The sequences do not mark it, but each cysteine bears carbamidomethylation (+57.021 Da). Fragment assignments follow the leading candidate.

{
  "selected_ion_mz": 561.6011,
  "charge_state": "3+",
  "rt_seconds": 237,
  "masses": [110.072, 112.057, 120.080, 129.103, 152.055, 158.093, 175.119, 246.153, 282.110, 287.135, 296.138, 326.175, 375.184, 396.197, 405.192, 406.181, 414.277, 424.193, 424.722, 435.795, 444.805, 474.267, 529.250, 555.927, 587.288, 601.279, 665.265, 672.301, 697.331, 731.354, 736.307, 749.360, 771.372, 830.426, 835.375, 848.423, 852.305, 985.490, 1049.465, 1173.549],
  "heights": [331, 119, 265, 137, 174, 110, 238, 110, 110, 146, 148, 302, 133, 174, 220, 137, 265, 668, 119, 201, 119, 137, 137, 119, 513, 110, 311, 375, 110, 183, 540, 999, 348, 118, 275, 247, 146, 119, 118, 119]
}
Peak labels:
y1 +R	175.119
y5	665.265
y6 +A	736.307
y7 +V	835.375
y9 +DV	1049.465
b3 +HTG	296.138
b4 +Q	424.193
b7 +PLD	749.360
b7 2+	375.184
b8 +V	848.423
b8 2+	424.722
b13 2+	697.331
y1-NH3	158.093
y7-CH4SO	771.372
b4-H2O	406.181
b7-H2O	731.354
b8-H2O	830.426
a4	396.197
precursor-NH3 3+	555.927
int. TGQ	287.135
H immonium	110.072
Sequences that fit:
1. HTGQPLDVVANNM(+15.99)DR (very high, 99%)
PTMs: oxidation on M13
Precursor mass error: -1.6 ppm
Neutral mass: 1681.781 Da
Order not shown by the fragments: H1-G3, P5-L6, N11-M13

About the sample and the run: Material from Arabidopsis thaliana was analysed. For digestion, trypsin was used. Which instrument? TripleTOF 5600.